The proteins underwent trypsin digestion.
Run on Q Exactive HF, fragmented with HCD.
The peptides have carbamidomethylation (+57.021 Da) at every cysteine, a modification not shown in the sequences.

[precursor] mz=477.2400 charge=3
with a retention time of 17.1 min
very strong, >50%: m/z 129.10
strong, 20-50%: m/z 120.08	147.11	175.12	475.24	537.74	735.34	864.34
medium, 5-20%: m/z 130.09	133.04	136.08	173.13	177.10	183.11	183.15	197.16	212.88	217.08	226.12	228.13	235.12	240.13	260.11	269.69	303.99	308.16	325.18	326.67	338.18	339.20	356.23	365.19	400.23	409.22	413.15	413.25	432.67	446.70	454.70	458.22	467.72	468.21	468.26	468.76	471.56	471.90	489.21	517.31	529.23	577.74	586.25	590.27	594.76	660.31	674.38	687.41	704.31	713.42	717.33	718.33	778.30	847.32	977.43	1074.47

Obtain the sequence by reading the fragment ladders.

With m/z 477.2400 and charge 3+, the precursor has a neutral mass of 1428.698 Da.

y-ion ladder, read starting at the C-terminus, from H2O plus a proton (19.018):
y1 175.12: +156.10 = R
y2 338.18: +163.06 = Y
y3 475.24: +137.06 = H
y4 590.27: +115.03 = D
y5 704.31: +114.04 = N
y6 864.34: +160.03 = C(+57.02)
y7 977.43: +113.09 = L/I
y8 1074.47: +97.04 = P
Remainder from the last y ion to MH+: 355.24 = a gap (residues unknown)

From these steps alone: [355.24]PLCNDHYR. Any L could be I.

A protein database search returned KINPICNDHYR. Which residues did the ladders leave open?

The gap of 355.24 is KIN, calculated 355.222.
Its calculated mass is 1428.693 Da, and the precursor gives 1428.698.

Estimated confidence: 0.99
Matched peaks: 175.12 = y1+; 338.18 = y2+; 475.24 = y3+; 590.27 = y4+; 704.31 = y5+; 864.34 = y6+; 432.67 = y6++; 977.43 = y7+; 489.21 = y7++; 1074.47 = y8+; 537.74 = y8++; 594.76 = y9++; 356.23 = b3+; 847.32 = y6-NH3+; 529.23 = y8-NH3++; 586.25 = y9-NH3++; 339.20 = b3-NH3+; 471.56 = prec-NH3+++; 325.18 = internal-INP; 133.04 = immonium C(cam); 136.08 = immonium Y; 471.90 = prec-NH3+++ 13C